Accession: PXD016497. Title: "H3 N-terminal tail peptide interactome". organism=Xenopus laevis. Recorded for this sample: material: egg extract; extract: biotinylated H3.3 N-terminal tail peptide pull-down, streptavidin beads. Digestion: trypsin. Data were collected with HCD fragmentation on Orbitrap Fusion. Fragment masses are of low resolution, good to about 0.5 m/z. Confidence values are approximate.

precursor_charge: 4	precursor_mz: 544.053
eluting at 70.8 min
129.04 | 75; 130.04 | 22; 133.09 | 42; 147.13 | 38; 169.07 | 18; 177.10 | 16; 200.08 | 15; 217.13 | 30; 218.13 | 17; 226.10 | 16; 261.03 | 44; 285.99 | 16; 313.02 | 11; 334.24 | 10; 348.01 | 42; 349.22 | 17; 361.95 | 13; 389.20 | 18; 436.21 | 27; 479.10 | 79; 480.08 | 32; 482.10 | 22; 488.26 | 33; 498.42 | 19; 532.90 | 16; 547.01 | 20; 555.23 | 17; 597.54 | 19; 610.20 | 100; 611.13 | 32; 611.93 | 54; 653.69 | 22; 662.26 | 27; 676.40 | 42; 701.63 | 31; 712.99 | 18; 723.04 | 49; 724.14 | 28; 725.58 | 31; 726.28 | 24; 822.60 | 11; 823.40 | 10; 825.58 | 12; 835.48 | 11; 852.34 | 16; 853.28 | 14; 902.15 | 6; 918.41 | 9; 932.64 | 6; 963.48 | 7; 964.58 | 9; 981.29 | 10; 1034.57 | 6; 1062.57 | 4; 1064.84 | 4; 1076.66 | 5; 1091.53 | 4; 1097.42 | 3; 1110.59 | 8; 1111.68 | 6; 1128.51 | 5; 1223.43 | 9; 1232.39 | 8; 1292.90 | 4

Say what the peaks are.
y1 +K = 147.13 | y2 +N = 261.03 | y3 +S = 348.01 | y4 +M = 479.10 | y5 +M = 610.20 | y9++ = 532.90 | y10++ +E = 597.54 | b3 +KFL = 389.20 | b4 +V = 488.26 | b5++ +H = 313.02 | b7 +NI = 852.34 | b9++ +KE = 555.23 | b10++ +L = 611.93 | b11++ +E = 676.40 | b12++ +V = 725.58 | y1-H2O = 129.04 | b8-NH3 = 963.48 | b9-H2O = 1091.53 | y4 M+1 = 480.08 | y5 M+1 = 611.13

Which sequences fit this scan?
KFLVHNIKELEVLMMSNK
Posterior probability: 99%

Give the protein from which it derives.
60S ribosomal protein L32 (XELAEV_18023939mg, A0A974D5Y4), residues 108 to 125 (shared; other genes: 2).

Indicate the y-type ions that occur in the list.
y1, y2, y3, y4, y5, y9 and y10.

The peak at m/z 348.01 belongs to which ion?
What appears at m/z 348.01 is y3, namely the last 3 residues (SNK), charge 1+.